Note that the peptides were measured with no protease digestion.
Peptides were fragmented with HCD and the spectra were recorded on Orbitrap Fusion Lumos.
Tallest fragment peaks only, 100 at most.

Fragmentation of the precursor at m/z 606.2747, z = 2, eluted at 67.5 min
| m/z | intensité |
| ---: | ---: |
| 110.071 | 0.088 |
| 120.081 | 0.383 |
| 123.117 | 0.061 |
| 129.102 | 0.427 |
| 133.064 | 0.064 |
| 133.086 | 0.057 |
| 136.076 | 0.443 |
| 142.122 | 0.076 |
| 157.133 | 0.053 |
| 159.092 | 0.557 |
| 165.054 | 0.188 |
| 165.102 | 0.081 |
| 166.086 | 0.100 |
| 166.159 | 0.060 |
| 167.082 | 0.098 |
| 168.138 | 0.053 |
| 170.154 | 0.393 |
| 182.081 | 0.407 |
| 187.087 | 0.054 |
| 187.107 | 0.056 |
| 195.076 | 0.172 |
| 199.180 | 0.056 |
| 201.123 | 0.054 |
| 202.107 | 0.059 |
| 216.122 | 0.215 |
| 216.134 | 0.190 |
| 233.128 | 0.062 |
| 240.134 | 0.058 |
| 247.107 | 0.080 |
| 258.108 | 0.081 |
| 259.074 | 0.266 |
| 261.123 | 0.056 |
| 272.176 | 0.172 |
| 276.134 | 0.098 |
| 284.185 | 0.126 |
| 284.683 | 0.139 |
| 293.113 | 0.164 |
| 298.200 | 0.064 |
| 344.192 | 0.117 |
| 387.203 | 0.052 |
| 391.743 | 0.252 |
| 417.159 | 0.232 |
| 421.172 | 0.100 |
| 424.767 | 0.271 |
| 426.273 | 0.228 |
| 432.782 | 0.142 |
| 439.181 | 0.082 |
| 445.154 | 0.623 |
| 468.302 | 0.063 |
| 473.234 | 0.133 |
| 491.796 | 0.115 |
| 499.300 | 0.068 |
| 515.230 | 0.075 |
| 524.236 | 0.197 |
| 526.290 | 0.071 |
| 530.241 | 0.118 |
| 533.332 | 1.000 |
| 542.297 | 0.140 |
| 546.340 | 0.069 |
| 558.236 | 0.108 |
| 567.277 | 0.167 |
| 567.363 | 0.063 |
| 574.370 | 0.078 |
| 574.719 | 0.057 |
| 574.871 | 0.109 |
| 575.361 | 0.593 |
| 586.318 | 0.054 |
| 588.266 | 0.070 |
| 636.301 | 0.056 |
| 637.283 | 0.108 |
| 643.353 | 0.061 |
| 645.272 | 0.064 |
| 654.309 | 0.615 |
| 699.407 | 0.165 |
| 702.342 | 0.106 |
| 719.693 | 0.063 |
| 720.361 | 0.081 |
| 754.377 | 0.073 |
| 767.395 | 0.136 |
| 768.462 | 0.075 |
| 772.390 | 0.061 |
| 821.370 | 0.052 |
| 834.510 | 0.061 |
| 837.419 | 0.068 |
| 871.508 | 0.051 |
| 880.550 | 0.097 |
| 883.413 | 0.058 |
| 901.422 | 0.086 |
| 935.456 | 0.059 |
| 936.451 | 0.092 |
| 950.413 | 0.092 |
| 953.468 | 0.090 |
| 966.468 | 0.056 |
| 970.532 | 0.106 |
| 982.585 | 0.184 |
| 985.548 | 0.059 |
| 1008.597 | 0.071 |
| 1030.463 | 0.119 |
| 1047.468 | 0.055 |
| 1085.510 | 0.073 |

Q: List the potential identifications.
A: [-17.0265]-QM[+15.9949]WISKQEY (prob. 0.99)

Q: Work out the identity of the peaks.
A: 136.076 [Imm-Y]; 159.092 [Imm-W]; 182.081 [y1]; 195.076 [b2-CH4SO]; 259.074 [b2]; 293.113 [y2-H2O]; 344.192 [int SKQ]; 387.203 [int WIS]; 417.159 [a3]; 421.172 [y3-H2O]; 439.181 [y3]; 445.154 [b3]; 473.234 [int SKQE]; 530.241 [a4]; 558.236 [b4]; 567.277 [y4]; 636.301 [y5-H2O]; 637.283 [y5-NH3]; 645.272 [b5]; 654.309 [y5]; 767.395 [y6]; 883.413 [b7-H2O]; 901.422 [b7]; 935.456 [y7-H2O]; 936.451 [y7-NH3]; 953.468 [y7]; 966.468 [b8-CH4SO]; 1030.463 [b8]